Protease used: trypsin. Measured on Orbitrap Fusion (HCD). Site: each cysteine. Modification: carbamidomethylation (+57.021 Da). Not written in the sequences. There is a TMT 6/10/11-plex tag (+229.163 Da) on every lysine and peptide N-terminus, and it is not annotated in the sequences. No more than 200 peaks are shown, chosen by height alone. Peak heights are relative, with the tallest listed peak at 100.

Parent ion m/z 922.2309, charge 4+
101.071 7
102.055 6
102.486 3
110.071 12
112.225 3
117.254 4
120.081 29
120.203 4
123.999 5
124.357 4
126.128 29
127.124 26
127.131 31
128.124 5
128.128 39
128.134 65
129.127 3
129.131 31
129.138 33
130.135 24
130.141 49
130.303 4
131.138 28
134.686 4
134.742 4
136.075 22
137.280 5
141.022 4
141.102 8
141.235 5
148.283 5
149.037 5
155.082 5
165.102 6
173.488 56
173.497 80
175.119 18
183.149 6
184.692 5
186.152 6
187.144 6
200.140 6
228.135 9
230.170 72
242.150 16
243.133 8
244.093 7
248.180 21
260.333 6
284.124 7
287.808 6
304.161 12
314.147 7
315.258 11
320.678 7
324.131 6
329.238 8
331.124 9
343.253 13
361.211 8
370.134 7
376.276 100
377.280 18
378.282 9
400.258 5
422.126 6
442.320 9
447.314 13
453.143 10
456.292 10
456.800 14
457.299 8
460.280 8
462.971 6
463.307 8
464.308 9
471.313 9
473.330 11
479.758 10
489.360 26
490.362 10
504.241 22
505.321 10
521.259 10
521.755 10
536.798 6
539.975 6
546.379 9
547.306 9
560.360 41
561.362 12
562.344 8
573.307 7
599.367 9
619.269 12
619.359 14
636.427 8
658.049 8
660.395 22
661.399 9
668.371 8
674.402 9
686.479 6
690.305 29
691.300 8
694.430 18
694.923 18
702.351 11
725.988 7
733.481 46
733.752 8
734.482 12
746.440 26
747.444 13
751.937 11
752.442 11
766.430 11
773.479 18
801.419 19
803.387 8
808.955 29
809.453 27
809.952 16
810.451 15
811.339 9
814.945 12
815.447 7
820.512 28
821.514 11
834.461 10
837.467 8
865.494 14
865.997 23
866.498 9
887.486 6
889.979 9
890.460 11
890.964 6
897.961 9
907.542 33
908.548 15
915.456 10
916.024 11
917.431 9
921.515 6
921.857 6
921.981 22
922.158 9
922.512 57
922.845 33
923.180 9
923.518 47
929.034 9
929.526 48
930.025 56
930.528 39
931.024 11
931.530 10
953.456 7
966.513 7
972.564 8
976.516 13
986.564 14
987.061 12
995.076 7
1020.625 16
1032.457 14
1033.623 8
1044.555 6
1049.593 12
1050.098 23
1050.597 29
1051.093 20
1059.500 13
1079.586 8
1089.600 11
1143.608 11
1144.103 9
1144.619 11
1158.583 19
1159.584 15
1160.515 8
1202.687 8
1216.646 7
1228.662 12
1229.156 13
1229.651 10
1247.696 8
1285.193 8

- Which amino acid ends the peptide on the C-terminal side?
  R (arginine).

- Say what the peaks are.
  101.07 immonium Q | 102.06 immonium E | 126.13 reporter ion | 127.12 reporter ion | 127.13 reporter ion | 128.12 reporter ion | 128.13 reporter ion | 128.13 reporter ion | 129.13 reporter ion | 129.13 reporter ion | 129.14 reporter ion | 130.14 reporter ion | 130.14 reporter ion | 131.14 reporter ion | 175.12 y1 | 230.17 intact tag | 304.16 y2 | 361.21 b1 | 460.28 b2 | 504.24 y4 | 547.31 b3 | 619.27 y5 | 660.40 b4 | 661.40 b4 M+1 | 690.31 y6 | 773.48 b5 | 803.39 y7 | 808.96 b10^2 | 809.45 b10^2 M+1 | 809.95 b10^2 M+2 | 810.45 b10^2 M+3 | 865.49 b11^2 | 866.00 b11^2 M+1 | 866.50 b11^2 M+2 | 917.43 y8 | 929.53 b12^2 | 930.03 b12^2 M+1 | 930.53 b12^2 M+2 | 931.02 b12^2 M+3 | 1032.46 y9 | 1050.10 b14^2 | 1050.60 b14^2 M+1 | 1051.09 b14^2 M+2 | 1160.52 y10

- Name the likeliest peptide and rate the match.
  {"MVSLLQEKNDLQLQVQAEQDNLADAEER": "99%"}

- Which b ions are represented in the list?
  b1, b2, b3, b4, b5, b10, b11, b12 and b14.